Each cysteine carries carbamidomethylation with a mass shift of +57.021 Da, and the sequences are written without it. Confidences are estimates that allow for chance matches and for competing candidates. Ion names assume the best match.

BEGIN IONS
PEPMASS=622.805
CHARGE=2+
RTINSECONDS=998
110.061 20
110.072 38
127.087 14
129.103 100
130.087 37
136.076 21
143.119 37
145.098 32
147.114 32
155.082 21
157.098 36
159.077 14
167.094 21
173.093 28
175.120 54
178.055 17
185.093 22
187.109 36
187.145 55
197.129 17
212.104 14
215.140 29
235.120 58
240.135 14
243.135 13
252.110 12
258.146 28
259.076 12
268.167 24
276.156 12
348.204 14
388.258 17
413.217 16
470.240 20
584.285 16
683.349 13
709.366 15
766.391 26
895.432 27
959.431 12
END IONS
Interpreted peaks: no assignments
Best match: no confident match
Measured neutral mass: 1243.595 Da

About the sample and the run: Sample origin: Homo sapiens. Sample conditions: material: post-mortem brain sections (striatum and midbrain, pooled); extract: streptavidin bead capture of BAR-biotinylated proteins. The digesting enzyme was trypsin. The spectra come from Orbitrap Fusion, and fragmentation was by HCD.